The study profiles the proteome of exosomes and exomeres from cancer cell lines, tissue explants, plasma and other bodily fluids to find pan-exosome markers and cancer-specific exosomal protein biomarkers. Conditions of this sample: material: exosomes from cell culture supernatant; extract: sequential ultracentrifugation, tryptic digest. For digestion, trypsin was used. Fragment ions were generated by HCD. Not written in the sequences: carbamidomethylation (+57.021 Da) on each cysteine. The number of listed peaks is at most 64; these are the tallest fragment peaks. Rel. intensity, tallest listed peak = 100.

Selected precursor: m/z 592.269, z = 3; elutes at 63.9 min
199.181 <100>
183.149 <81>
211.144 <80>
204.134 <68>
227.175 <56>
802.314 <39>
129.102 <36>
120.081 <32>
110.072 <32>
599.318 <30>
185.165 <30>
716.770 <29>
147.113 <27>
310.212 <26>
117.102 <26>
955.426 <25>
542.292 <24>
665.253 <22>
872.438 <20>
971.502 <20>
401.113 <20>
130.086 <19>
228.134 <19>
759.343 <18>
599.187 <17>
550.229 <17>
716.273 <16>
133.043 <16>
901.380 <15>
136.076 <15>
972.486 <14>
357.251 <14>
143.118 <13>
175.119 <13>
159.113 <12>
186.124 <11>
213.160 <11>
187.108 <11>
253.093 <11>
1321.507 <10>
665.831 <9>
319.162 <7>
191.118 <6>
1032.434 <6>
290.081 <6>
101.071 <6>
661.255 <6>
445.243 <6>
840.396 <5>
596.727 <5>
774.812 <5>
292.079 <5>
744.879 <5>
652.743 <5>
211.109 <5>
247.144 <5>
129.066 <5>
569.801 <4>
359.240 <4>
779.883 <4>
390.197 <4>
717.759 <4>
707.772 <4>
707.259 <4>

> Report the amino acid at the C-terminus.
Residue: lysine (K).

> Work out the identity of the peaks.
y1+ 147.113 | y2+ 204.134 | y3+ 319.162 | y4+ 390.197 | y5+ 550.229 | y6+ 665.253 | y7+ 802.314 | y8+ 901.380 | y9+ 1032.434 | y10++ 596.727 | y11+ 1321.507 | y11++ 661.255 | y13++ 774.812 | b2+ 227.175 | y1-H2O+ 129.102 | y1-NH3+ 130.086 | y2-H2O+ 186.124 | y2-NH3+ 187.108 | y11-NH3++ 652.743 | y12-H2O++ 716.273 | y12-NH3++ 716.770 | a2+ 199.181 | internal LV-CO 185.165 | internal LV 213.160 | internal VQ 228.134 | internal HD 253.093 | internal EC 290.081 | internal CM 292.079 | immonium Q 101.071 | immonium H 110.072 | immonium C(cam) 133.043

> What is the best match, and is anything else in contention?
LLVQECMVHDCADGK
Probability correct: 99%

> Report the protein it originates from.
Urokinase-type plasminogen activator (PLAU, P00749, Homo sapiens), residues 141 to 155.

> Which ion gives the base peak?
You are looking at a2+ at m/z 199.181, which corresponds to the first 2 residues (LL), charge 1+, minus CO.

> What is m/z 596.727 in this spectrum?
It is y10++ at m/z 596.727: the last 10 residues (CMVHDCADGK), charge 2+.

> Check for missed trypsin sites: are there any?
None.